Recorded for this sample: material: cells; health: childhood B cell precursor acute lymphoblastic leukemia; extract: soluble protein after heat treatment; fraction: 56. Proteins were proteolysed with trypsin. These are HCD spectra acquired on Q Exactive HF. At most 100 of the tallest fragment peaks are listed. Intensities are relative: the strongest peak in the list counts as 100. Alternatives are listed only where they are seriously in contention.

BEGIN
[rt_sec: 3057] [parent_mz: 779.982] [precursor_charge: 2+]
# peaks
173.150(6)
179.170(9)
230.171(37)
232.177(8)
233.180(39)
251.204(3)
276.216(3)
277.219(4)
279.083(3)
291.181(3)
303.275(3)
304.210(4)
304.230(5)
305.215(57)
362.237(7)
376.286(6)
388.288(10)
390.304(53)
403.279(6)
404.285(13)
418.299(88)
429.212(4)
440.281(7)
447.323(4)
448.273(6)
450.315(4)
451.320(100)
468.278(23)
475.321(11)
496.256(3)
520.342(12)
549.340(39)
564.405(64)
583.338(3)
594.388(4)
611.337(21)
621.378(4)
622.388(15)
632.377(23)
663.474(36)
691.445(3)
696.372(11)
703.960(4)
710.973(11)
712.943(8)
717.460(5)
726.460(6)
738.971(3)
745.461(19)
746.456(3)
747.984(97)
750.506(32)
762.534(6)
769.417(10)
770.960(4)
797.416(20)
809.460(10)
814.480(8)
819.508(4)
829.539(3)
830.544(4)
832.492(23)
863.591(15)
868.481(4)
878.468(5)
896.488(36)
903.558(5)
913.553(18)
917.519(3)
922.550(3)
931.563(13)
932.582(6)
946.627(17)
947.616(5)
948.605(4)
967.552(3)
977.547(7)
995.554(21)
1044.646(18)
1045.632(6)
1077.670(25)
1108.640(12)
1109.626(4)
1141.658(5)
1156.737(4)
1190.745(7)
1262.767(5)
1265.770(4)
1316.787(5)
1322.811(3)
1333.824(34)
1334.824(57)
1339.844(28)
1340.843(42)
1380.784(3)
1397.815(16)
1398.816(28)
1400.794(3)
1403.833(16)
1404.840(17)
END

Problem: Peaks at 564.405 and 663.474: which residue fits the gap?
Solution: The distance between the peaks is 99.069, which fits the residue mass of valine (V), 99.068.

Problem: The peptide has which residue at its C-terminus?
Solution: The residue is lysine (K).

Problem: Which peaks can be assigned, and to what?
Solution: tag ion (305.215), a1 (390.304), b1 (418.299), y1 (451.320), b2 (549.340), y2 (564.405), b3-CH4SO (632.377), y3 (663.474), b3 (696.372), b4-CH4SO (745.461), prec-CH4SO++ (747.984), y4 (750.506), b4 (809.460), b5-CH4SO (832.492), y5 (863.591), b5 (896.488), b6-CH4SO (931.563), y6-CH4SO (946.627), b6-H2O (977.547), b6 (995.554), b7-CH4SO (1044.646), y7-CH4SO (1077.670), b7 (1108.640), y7 (1141.658)

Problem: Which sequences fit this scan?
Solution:
1) (+304.21)-IMM(+15.99)LSVLK(+304.21)	confident

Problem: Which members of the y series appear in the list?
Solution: y1, y2, y3, y4, y5 and y7.

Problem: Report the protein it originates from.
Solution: UDP-glucose:glycoprotein glucosyltransferase 1 (UGGT1, Q9NYU2), residues 1273 to 1280.

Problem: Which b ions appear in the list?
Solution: b1, b2, b3, b4, b5, b6 and b7.

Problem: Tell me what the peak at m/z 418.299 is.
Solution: Peak m/z 418.299 -> b1: the first residue (I), charge 1+.